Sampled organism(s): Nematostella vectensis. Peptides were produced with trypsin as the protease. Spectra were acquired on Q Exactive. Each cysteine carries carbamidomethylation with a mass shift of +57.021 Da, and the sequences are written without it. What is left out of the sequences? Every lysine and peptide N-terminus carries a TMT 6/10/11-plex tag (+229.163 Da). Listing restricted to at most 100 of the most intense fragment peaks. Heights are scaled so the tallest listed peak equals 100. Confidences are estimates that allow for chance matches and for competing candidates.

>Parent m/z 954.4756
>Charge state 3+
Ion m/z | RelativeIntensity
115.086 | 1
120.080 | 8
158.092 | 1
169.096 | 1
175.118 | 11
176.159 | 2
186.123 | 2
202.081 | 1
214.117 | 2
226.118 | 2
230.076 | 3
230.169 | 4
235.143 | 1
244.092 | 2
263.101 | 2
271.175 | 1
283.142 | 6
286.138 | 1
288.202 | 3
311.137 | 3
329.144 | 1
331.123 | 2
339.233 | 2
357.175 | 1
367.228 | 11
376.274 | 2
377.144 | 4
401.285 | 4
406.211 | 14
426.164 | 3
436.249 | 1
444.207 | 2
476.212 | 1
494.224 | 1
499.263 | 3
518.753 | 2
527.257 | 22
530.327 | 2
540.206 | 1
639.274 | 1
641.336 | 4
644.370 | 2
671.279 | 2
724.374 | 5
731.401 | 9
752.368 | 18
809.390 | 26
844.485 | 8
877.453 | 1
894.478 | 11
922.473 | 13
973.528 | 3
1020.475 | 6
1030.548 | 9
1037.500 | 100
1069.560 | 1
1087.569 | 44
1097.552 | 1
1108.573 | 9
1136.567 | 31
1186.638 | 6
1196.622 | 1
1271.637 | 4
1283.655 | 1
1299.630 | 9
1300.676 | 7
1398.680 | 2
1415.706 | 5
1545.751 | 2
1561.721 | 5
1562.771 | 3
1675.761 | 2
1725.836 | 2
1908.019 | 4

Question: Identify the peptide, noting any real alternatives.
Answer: {"HCPQGIDVYFDNVGGEISNEIIR": 0.99}

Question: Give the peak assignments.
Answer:
  120.080 F immonium
  158.092 y1-17
  175.118 y1
  186.123 internal NV-28
  202.081 internal SN
  214.117 internal NV
  226.118 internal PQ
  230.076 internal DN
  230.169 intact tag
  244.092 internal NE
  263.101 internal FD
  271.175 y2-17
  283.142 internal YF-28
  286.138 internal GID
  288.202 y2
  311.137 internal YF
  329.144 internal DNV
  331.123 internal SNE
  339.233 a1
  357.175 internal NEI
  367.228 b1
  377.144 internal FDN
  401.285 y3
  426.164 internal YFD
  444.207 internal EISN
  476.212 internal FDNV
  499.263 a2
  527.257 b2
  530.327 y4
  540.206 internal YFDN
  644.370 y5
  724.374 a4
  731.401 y6
  752.368 b4
  809.390 b5
  844.485 y7
  894.478 a6
  922.473 b6
  973.528 y8
  1020.475 b7-17
  1030.548 y9
  1037.500 b7
  1069.560 y10-18
  1087.569 y10
  1108.573 a8
  1136.567 b8
  1186.638 y11
  1271.637 a9
  1283.655 y12-17
  1299.630 b9
  1300.676 y12
  1398.680 y13-17
  1415.706 y13
  1545.751 y14-17
  1561.721 b11
  1562.771 y14
  1675.761 b12
  1725.836 y15